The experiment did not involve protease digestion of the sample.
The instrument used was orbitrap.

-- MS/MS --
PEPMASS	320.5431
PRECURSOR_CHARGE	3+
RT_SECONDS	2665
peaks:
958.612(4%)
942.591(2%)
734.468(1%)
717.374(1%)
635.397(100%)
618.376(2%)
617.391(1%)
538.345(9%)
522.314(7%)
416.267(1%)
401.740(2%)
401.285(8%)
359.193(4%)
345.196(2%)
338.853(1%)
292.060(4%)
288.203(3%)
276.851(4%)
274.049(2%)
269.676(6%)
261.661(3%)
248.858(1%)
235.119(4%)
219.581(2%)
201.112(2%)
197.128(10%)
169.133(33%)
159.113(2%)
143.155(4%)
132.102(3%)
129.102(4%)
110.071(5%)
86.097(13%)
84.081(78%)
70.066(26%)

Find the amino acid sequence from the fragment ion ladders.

The precursor ion at m/z 320.5431 carries charge 3+, so its neutral mass is 958.607 Da.

Series: y; read from: C-terminus; start: water plus a proton (19.018):
y1 132.102: +113.084 = L/I
y2 288.203: +156.101 = R
y3 401.285: +113.082 = L/I
y4 538.345: +137.060 = H
y5 635.397: +97.052 = P
y6 734.468: +99.071 = V
Whole peptide (MH+) minus the last y ion: 225.15 = a gap that fits K + P (order open)

Partial sequence: <225.15>VPHLRL. Mass does not tell L from I, so L stands for either.

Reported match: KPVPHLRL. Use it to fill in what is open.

225.15 Da is KP, whose residues add up to 225.148.
Peptide mass: 958.608 Da (calculated).

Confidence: 99%
Assigned peaks: P immonium 70.07, K-NH3 immonium 84.08, L/I immonium 86.10, H immonium 110.07, y(1)+ 132.10, internal-PV-CO 169.13, internal-PV 197.13, internal-PH 235.12, y(4)++ 269.68, y(2)+ 288.20, y(3)+ 401.29, y(7)++ 416.27, y(4)+ 538.35, y(5)-NH3+ 618.38, y(5)+ 635.40, y(6)+ 734.47